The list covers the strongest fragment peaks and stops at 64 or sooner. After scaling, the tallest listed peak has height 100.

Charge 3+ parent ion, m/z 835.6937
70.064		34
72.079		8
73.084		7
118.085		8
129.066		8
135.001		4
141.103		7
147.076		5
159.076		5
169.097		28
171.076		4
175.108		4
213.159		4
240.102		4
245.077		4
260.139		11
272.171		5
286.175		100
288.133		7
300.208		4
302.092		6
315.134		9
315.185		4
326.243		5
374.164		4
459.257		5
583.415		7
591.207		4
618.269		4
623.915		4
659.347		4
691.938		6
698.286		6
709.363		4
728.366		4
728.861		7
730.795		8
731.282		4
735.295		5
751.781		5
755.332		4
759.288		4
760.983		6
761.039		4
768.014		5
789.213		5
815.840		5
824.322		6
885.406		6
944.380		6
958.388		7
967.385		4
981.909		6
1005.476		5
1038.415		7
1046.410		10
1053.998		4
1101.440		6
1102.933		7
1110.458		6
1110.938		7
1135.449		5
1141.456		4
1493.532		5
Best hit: TWGDLHDIEM(ox)MDEGGTTGEQPAV
Confidence: about even
Close rivals: TWGDLHDIEMM(ox)DEGGTTGEQPAV (about even)
Protein: DUF4013 domain-containing protein (HFX_2876, I3R8I6) | Protein positions: 218-240 | Species: Haloferax mediterranei | Observed mass: 2504.059 Da
Fragment matches for the first candidate:
m/z 118.085: y1
m/z 286.175: y3
m/z 288.133: b2
m/z 730.795: b12^2
m/z 981.909: b18^2
m/z 1046.410: b19^2
m/z 1110.458: b20^2
m/z 958.388: y18-17^2
m/z 944.380: b17-18^2
m/z 1101.440: b20-18^2
m/z 260.139: a2
m/z 141.103: internal-PA-28
m/z 159.076: internal-GT
m/z 169.097: internal-PA
m/z 245.077: internal-DE
m/z 70.064: immonium P
m/z 72.079: immonium V

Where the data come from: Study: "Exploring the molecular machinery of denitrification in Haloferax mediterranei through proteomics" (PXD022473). The material is from Haloferax mediterranei ATCC 33500. Conditions of this sample: strain: R-4 (ATCC 33500); material: membrane fraction (detergent micelles); genotype: wild type; treatment: anaerobic with 50 mM nitrate (denitrifying); time: 6 days anaerobic incubation; medium: 20% salt water with 0.5% yeast extract; extract: Triton X-100 solubilised membrane proteins; method: reversed-phase peptide LC, positive ESI QTOF, Auto MS/MS. The peptides result from digestion with trypsin. The fragmentation method was CID.